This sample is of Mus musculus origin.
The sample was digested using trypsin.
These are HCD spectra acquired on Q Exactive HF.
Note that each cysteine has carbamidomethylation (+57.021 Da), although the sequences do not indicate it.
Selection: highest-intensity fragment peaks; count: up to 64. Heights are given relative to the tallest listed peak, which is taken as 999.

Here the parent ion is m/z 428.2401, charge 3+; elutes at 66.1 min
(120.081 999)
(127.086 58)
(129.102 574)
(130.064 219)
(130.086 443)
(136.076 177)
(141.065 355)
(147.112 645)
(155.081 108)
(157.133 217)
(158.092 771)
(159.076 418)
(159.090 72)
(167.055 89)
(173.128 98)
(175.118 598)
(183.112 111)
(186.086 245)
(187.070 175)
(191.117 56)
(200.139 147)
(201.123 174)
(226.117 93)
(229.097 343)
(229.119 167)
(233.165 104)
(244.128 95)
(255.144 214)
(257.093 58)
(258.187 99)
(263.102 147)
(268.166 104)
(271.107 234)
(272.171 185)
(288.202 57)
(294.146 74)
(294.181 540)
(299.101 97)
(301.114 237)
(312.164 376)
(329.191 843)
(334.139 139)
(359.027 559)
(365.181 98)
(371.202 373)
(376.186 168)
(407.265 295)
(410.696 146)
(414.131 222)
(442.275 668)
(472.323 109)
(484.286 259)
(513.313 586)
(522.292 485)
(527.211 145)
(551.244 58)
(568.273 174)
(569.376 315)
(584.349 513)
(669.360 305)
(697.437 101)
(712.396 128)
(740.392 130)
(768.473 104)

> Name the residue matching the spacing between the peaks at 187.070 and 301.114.
Taking the difference yields 114.044, in agreement with asparagine (N), residue mass 114.043.

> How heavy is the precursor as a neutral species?
Subtract 1.00728 from the m/z and multiply the result by 3: 1281.698 Da.

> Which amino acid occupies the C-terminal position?
R (arginine).

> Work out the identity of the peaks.
329.191 -> y3 | 158.092 -> y1-NH3 | 442.275 -> y4 | 175.118 -> y1 | 513.313 -> y5 | 584.349 -> y6 | 159.076 -> a2 | 312.164 -> y3-NH3 | 301.114 -> b3 | 255.144 -> y2-NH3 | 272.171 -> y2 | 187.070 -> b2 | 568.273 -> b6-H2O | 268.166 -> int. IGP | 768.473 -> y8 | 697.437 -> y7

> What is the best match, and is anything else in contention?
  DANLTALAAIGPR | high, 99%
Looks chimeric with: NAFDLFK, charge 2, m/z 427.72; its peaks: 147.112 -> y1 | 186.086 -> b2 | 294.181 -> y2 | 407.265 -> y3 | 522.292 -> y4 | 669.360 -> y5 | 740.392 -> y6